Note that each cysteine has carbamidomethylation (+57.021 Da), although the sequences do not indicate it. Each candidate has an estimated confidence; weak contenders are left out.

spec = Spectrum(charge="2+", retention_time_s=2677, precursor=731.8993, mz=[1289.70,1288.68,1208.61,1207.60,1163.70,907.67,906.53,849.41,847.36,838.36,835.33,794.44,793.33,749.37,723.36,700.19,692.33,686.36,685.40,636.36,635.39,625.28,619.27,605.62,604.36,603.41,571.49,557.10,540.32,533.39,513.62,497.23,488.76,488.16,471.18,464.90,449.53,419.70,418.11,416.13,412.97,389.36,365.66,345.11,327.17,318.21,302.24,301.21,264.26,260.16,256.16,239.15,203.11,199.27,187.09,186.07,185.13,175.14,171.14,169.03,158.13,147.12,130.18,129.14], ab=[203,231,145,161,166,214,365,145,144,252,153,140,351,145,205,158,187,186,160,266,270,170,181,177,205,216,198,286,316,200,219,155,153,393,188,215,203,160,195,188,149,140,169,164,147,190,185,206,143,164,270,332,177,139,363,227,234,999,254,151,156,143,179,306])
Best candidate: VRWDLPAHVVDR [99%]
Modified residues: none | Molecular formula: C66H103N21O17 | Theoretical neutral mass: 1461.7841 Da | Precursor error: -0.0 ppm | Matched intensity: 39% | Cleavages seen: 7 of 11 | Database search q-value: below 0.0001 | Protein match: Methionyl-tRNA formyltransferase (fmt, A0QWU2) | Protein positions: 212-223 | Observed mass: 1461.784 Da | Residues whose order the peaks leave open: V1-R2, W3-D4, P6-A7, V10-D11
Fragment assignments:
158.13,y(1)-NH3
175.14,y(1)
239.15,b(2)-NH3
256.16,b(2)
389.36,y(3)
471.18,y(4)-NH3
488.16,y(4)
540.32,b(4)-NH3
557.10,b(4)
625.28,y(5)
749.37,b(6)-H2O
793.33,y(7)
794.44,y(7) iso1
838.36,b(7)
906.53,y(8)
907.67,y(8) iso1
1207.60,y(10)
1208.61,y(10) iso1
1288.68,b(11)
1289.70,b(11) iso1

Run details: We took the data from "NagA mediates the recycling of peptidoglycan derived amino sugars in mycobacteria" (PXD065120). Organism(s): Mycolicibacterium smegmatis. The sample: material: whole cells; medium: Middlebrook 7H9; time: mid-exponential phase (OD600 0.8); genotype: wild type. Proteins were subjected to digestion with trypsin. Which instrument? Orbitrap Fusion. Fragment m/z values are accurate only to about 0.5.